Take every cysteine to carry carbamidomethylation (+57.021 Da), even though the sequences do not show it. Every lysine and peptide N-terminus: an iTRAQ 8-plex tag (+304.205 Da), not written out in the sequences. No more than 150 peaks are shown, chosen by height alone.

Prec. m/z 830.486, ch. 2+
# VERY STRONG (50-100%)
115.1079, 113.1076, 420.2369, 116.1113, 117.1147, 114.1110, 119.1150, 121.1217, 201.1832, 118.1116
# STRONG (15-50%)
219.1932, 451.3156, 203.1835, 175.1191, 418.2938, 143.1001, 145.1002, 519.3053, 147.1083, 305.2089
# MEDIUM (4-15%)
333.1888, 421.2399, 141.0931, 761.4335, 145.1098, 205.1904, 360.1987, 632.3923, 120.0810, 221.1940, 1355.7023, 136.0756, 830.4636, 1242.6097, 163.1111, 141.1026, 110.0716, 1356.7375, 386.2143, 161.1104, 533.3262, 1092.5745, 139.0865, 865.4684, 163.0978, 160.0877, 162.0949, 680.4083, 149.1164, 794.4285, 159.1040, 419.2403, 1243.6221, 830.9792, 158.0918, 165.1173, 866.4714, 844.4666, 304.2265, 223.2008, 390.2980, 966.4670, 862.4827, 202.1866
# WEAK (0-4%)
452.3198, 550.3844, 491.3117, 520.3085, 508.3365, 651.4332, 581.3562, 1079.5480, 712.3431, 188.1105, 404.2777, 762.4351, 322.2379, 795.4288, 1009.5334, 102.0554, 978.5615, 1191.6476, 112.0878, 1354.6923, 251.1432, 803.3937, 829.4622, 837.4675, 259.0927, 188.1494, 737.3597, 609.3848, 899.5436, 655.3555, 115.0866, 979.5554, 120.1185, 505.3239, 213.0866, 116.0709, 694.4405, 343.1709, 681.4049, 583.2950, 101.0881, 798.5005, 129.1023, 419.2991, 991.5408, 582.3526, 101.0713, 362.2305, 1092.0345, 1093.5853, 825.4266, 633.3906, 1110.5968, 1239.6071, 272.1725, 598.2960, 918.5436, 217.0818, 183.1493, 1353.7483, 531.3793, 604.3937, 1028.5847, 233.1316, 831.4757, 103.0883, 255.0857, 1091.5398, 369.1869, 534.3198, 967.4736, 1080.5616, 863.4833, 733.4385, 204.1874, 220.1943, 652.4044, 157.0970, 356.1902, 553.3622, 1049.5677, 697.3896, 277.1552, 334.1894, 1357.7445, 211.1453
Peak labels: 451.3156 = y1 +K, 550.3844 = y2 +V, 651.4332 = y3 +T, 798.5005 = y4 +F, 899.5436 = y5 +T, 1028.5847 = y6 +E, 420.2369 = b1 +D, 519.3053 = b2 +V, 632.3923 = b3 +L, 761.4335 = b4 +E, 862.4827 = b5 +T, 1009.5334 = b6 +F, 1110.5968 = b7 +T, 844.4666 = b5-H2O, 991.5408 = b6-H2O, 1092.5745 = b7-H2O, 1191.6476 = b8-H2O, 491.3117 = a2, 604.3937 = a3, 733.4385 = a4, 102.0554 = immonium E, 305.2089 = tag ion, 113.1076 = tag reporter, 114.1110 = tag reporter, 115.1079 = tag reporter, 116.1113 = tag reporter, 117.1147 = tag reporter, 118.1116 = tag reporter, 119.1150 = tag reporter, 120.1185 = tag reporter, 121.1217 = tag reporter, 421.2399 = b1 iso1, 452.3198 = y1 iso1, 520.3085 = b2 iso1, 633.3906 = b3 iso1, 762.4351 = b4 iso1, 863.4833 = b5 iso1, 1093.5853 = b7-H2O iso1
Rank 1: DVLETFTVK (99%)
PTMs: only the fixed ones
Backbone bonds with an ion: 8 of 8
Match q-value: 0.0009
Source protein: CD9 antigen (CD9, P21926)
Protein positions: 171-179
Species: Homo sapiens
Precursor neutral mass: 1658.957 Da
Stretches of unproven order: none
Another precursor seems to contribute: IYLYTLNDNAR [z=2] - 175.1191 = y1, 360.1987 = y3, 581.3562 = b2, 694.4405 = b3, 803.3937 = y7, 1079.5480 = y9, 1242.6097 = y10

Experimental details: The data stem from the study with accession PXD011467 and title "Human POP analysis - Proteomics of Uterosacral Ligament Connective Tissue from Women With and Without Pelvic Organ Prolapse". Organism(s): Homo sapiens. Proteins were digested with trypsin. Instrument for these spectra: Q Exactive.